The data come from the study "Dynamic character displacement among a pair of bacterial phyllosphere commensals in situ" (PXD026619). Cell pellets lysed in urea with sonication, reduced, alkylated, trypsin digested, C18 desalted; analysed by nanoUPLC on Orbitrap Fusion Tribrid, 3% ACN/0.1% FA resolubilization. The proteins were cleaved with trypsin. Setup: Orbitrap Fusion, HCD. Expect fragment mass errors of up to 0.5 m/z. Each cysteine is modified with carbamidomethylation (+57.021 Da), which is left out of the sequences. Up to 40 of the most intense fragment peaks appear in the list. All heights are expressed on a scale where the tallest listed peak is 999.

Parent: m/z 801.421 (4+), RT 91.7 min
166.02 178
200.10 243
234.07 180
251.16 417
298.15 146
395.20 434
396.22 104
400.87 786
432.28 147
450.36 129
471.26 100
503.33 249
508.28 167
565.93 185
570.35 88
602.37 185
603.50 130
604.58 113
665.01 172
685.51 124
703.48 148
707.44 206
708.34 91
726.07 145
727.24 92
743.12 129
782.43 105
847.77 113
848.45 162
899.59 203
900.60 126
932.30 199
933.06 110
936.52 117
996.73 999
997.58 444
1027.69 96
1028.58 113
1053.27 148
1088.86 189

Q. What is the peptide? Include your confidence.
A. IHPGEAMDKNLYDLPPAELAQVPTVAGSLR (0.99)

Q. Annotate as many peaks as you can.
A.
ion	m/z
b2	251.16
y8++	400.87
y4	432.28
y9++	450.36
y5	503.33
b15+++	565.93
y6	602.37
b18+++	665.01
b12++ or y7-H2O	685.51
y7	703.48
b20+++	726.07
b13++	743.12
y8-H2O	782.43
y9	899.59
y9 13C	900.60
b17++	932.30
b18++	996.73
y10	1027.69
b19++	1053.27
b20++	1088.86

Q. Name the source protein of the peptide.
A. Glutamine synthetase (glnA, A0A147HXR5, Sphingomonas sanguinis), residues 388 to 417.

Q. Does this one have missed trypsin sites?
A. Cleavage did not occur after K9; the total is 1.

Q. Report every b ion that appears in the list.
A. b2, b13, b15, b17, b18, b19 and b20.

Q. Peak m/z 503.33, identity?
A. The ion y5 accounts for m/z 503.33: the last 5 residues (AGSLR), charge 1+.